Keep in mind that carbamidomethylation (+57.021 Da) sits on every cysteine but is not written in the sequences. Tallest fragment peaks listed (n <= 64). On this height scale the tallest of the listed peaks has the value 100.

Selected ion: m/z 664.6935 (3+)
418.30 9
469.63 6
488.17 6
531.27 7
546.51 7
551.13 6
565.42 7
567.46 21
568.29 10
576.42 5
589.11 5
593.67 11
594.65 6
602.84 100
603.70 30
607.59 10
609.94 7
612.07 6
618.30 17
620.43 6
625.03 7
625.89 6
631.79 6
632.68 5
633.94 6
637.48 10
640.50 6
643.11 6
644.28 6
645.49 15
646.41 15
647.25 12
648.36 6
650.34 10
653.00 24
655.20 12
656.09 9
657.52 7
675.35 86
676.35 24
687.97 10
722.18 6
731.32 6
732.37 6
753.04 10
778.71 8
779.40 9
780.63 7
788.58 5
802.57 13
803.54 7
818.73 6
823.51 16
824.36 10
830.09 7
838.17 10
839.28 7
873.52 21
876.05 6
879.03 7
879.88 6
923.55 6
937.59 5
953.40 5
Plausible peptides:
#1 DMAAVQRTLM(+15.99)ALGSLAVTK	very high
Mods: oxidation on M10 | Chemical formula: C84H150N24O27S2 | Monoisotopic mass: 1991.0544 Da | Species: Mus musculus | Neutral mass: 1991.059 Da | Residues the ladder does not order: D1-A3, Q6-M10, V17-K19
Peak labels:
m/z 418.30: y4
m/z 531.27: y5
m/z 618.30: y6
m/z 675.35: y7
m/z 753.04: y14^2+
m/z 802.57: y15^2+
m/z 838.17: y16^2+
m/z 488.17: b5
m/z 567.46: b10^2+
m/z 602.84: b11^2+
m/z 687.97: b13^2+
m/z 823.51: b16^2+
m/z 650.34: b12-18^2+
m/z 873.52: y17^2+ or b8
m/z 676.35: y7 M+1

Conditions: Sample from Mus musculus. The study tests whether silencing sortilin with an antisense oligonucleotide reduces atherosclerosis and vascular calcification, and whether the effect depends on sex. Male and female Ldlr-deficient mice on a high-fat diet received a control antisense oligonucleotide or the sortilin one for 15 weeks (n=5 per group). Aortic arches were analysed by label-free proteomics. Experimental condition: material: aortic arch; genotype: Ldlr knockout; medium: high-fat diet; time: 15 weeks of treatment; treatment: control antisense oligonucleotide (ASO-CT). The sample was digested using trypsin. Acquisition details: instrument Orbitrap Fusion Lumos, fragmentation CID. Expect fragment mass errors of up to 0.5 m/z.